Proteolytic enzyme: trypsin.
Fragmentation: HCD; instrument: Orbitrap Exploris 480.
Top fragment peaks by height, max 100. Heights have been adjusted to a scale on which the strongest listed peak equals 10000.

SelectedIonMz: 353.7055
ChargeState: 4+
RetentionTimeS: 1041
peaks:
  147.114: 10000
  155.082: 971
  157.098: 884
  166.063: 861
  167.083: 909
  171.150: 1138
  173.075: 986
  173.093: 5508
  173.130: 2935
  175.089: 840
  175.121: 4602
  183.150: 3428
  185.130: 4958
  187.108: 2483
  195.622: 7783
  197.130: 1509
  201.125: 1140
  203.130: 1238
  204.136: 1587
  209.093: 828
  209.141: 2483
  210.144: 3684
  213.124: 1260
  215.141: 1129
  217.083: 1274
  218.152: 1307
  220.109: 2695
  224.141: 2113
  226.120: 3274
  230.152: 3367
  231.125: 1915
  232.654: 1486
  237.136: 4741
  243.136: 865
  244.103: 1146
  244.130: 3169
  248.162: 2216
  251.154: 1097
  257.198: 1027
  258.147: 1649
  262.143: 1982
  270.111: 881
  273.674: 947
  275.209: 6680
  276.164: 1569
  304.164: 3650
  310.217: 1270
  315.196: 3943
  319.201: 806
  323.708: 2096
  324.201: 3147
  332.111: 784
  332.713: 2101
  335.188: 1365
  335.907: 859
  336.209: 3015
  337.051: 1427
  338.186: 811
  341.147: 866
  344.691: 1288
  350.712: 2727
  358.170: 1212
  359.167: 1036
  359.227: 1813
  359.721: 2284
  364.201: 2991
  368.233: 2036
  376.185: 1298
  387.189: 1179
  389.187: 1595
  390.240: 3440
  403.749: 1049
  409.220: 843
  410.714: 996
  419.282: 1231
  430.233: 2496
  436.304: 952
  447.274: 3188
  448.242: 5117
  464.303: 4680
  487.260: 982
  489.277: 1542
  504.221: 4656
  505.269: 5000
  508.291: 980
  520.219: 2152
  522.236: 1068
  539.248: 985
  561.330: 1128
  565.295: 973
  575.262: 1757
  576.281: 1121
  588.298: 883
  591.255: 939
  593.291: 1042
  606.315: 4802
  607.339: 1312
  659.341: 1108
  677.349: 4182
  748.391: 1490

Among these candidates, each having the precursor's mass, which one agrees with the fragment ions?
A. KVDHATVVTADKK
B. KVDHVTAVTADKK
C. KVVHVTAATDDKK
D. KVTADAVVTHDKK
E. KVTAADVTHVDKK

The answer is C.

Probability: 99%
Peak identities:
147.114	y1
275.209	y2
390.240	y3
195.622	y3^2+
505.269	y4
606.315	y5
677.349	y6
748.391	y7
464.303	b4
232.654	b4^2+
332.713	b6^2+
368.233	b7^2+
403.749	b8^2+
257.198	y2-H2O
187.108	y3-NH3^2+
487.260	y4-H2O
244.130	y4-H2O^2+
588.298	y5-H2O
659.341	y6-H2O
310.217	b3-NH3
447.274	b4-NH3
224.141	b4-NH3^2+
273.674	b5-NH3^2+
323.708	b6-H2O^2+
324.201	b6-NH3^2+
359.227	b7-H2O^2+
359.721	b7-NH3^2+
436.304	a4
332.111	int. TDD
338.186	int. HVT
409.220	int. HVTA